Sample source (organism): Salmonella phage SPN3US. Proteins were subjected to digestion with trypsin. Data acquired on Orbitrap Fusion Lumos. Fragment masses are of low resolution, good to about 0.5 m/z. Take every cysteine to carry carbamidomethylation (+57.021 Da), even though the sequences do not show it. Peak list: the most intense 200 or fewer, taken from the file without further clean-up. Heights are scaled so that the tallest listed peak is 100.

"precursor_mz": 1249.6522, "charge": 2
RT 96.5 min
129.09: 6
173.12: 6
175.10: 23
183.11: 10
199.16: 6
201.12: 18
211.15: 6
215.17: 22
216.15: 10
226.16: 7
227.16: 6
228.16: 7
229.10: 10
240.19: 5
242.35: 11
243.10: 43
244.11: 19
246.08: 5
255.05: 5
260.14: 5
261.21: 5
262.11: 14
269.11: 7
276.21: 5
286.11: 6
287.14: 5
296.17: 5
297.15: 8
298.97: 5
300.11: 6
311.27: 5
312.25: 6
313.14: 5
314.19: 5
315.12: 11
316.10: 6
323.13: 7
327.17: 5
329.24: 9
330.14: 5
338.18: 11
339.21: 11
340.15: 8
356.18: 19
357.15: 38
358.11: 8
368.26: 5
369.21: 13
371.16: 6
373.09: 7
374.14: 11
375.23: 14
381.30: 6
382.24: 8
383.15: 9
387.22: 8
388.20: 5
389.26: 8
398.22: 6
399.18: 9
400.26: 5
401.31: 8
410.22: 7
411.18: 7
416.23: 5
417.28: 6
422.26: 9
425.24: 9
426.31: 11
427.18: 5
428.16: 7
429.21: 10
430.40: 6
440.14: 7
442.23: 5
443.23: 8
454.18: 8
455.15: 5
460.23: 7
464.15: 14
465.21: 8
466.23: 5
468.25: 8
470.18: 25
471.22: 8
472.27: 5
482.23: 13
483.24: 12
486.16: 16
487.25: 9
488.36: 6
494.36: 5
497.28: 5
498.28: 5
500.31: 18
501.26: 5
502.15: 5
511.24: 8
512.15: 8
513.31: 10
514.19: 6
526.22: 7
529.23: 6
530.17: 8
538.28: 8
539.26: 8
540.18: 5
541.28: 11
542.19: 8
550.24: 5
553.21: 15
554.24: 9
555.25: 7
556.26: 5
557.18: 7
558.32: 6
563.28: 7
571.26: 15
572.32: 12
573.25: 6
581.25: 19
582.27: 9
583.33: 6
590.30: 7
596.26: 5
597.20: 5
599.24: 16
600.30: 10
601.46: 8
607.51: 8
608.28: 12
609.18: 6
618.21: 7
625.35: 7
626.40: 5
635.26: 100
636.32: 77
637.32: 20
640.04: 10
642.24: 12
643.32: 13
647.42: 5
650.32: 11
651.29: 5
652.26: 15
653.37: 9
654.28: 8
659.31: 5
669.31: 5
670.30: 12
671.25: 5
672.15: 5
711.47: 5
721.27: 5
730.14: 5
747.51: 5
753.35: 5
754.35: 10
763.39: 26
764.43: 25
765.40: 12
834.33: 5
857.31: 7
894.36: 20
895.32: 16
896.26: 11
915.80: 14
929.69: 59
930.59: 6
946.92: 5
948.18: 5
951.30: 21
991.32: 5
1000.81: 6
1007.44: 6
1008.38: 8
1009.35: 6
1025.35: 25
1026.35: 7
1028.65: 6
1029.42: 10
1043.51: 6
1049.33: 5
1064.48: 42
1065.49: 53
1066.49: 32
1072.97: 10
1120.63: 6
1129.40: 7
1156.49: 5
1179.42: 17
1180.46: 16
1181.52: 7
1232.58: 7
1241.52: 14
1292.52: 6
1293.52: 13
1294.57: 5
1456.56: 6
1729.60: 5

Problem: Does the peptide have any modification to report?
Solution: No modification to report.

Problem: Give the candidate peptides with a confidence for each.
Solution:
1. ELLSGVATNSAYLDGLMKPYLSR [0.99]

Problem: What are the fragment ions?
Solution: 175.10 = y1 +R | 262.11 = y2 +S | 375.23 = y3 +L | 538.28 = y4 +Y | 635.26 = y5 +P | 763.39 = y6 +K | 894.36 = y7 +M | 1007.44 = y8 +L | 1064.48 = y9 +G | 1179.42 = y10 +D | 243.10 = b2 +EL | 356.18 = b3 +L | 443.23 = b4 +S | 500.31 = b5 +G | 599.24 = b6 +V | 670.30 = b7 +A | 1043.51 = b11 | 357.15 = y3-H2O | 618.21 = y5-NH3 | 338.18 = b3-H2O | 425.24 = b4-H2O | 482.23 = b5-H2O | 581.25 = b6-H2O | 652.26 = b7-H2O | 753.35 = b8-H2O | 215.17 = a2 | 571.26 = a6 | 642.24 = a7 | 857.31 = a9 | 501.26 = b5+i | 582.27 = b6-H2O+i | 671.25 = b7+i

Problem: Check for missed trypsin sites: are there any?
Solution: No missed sites.